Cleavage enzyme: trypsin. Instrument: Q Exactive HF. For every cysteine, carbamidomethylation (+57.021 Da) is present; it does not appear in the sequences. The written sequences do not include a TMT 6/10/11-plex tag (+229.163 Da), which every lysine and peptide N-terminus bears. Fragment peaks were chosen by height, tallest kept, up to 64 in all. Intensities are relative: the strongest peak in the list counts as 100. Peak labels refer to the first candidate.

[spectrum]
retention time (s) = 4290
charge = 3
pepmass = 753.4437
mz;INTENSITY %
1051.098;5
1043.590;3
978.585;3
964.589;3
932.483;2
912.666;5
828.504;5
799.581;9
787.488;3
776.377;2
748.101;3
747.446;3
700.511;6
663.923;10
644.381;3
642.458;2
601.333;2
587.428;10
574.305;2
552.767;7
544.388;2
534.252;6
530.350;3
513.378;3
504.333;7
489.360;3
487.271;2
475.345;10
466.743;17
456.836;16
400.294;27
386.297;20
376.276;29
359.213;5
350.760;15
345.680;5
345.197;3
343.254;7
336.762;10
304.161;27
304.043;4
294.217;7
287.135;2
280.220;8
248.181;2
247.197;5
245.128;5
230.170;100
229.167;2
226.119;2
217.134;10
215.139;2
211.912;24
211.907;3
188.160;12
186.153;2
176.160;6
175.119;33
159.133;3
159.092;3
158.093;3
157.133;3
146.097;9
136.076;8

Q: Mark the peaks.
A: 175.12 [y1], 304.16 [y2], 534.25 [y4], 345.68 [y5(2+)], 932.48 [y7], 466.74 [y7(2+)], 552.77 [y9(2+)], 587.43 [b1], 294.22 [b1(2+)], 700.51 [b2], 350.76 [b2(2+)], 799.58 [b3], 400.29 [b3(2+)], 912.67 [b4], 456.84 [b4(2+)], 513.38 [b5(2+)], 663.92 [b8(2+)], 158.09 [y1-NH3], 287.14 [y2-NH3], 747.45 [precursor-H2O(3+)], 230.17 [whole tag]

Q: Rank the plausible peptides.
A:
1. KLVIIEGDLERTEER 99%

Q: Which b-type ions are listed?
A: b1, b2, b3, b4, b5 and b8.

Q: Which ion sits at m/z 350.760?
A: The ion b2(2+) accounts for m/z 350.760: the first 2 residues (KL), charge 2+.

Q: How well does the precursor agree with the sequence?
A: Using the theoretical m/z of 753.4422, one obtains an error of +2.0 ppm.